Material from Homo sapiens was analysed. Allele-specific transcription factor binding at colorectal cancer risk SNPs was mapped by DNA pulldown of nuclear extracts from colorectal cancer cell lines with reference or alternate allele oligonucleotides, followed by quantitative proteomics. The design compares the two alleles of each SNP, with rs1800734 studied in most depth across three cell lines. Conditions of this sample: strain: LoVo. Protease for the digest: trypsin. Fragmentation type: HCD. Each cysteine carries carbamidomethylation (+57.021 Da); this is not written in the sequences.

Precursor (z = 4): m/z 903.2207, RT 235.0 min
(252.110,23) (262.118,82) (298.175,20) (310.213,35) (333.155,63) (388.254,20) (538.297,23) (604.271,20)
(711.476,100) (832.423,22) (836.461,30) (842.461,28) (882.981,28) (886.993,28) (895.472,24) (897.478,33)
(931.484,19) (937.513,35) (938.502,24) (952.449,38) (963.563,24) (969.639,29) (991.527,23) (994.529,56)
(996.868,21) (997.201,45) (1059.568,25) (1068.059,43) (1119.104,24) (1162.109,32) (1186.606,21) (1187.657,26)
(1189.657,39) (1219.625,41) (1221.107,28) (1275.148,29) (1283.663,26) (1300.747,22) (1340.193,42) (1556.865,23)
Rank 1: NFATTSPLVLQDSTFNTTSNGILSHHDPLLQIK
Match confidence: 0.99
Mods: none; Molecular formula: C160H253N43O52; Mass error: +1.7 ppm; Explained intensity: 69%; From protein: Glutamine and serine-rich protein 1 (QSER1, Q2KHR3); Protein positions: 71-103; Species: Homo sapiens; Neutral mass: 3608.854 Da; Order not shown by the fragments: N1-F2, T5-S6, P7-L8, S13-T14, S19-I22, S24-H25, H26-D27, P28-L30, Q31-K33
Matched peaks:
262.118,b2
298.175,int(SPL)
310.213,int(PLV)
333.155,b3
388.254,y3
604.271,b6-H2O
711.476,y6
832.423,b8
836.461,y15²⁺
886.993,y16²⁺
931.484,b9
937.513,y17²⁺
963.563,y8
994.529,y18²⁺
996.868,y27³⁺
997.201,y27³⁺ iso1
1059.568,y29³⁺
1068.059,y19²⁺
1162.109,y21²⁺
1187.657,y10
1219.625,y22²⁺
1275.148,y23-NH3²⁺
1283.663,y23²⁺
1300.747,y11
1340.193,y24²⁺